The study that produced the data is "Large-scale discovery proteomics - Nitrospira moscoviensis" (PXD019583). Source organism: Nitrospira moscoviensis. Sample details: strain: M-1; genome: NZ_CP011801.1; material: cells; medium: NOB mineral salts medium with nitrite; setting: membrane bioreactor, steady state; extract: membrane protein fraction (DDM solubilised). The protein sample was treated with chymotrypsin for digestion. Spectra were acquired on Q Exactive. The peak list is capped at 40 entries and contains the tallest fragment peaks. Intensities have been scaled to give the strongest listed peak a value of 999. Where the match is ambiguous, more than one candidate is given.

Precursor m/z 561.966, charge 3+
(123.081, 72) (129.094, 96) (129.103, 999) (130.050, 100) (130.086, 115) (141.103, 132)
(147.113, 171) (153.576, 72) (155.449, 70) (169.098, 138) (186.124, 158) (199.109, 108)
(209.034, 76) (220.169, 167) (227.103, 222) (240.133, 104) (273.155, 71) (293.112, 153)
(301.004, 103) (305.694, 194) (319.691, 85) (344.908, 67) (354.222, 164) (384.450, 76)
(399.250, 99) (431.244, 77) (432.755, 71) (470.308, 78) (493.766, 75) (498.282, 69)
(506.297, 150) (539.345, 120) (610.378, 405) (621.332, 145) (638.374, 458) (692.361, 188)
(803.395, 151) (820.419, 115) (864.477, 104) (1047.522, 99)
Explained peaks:
- 129.10: y1-H2O
- 130.09: y1-NH3
- 147.11: y1
- 240.13: internal PAA
- 273.16: internal SGK
- 319.69: b6++
- 399.25: b3
- 506.30: y5
- 610.38: a6
- 621.33: y6
- 638.37: b6
- 692.36: y7
- 803.40: y8-NH3
- 820.42: y8
- 864.48: b8
Sequence: RNKPAAPEQADSSGKK 0.90
Formula: C69H118N24O25 | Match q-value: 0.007 | Protein: Membrane protein insertase YidC (oxaA, A0A0K2G780) | Location: 548-563 | Species: Nitrospira moscoviensis | Order taken from the database: R1-K3, P4-A6, P7-E8, S12-K15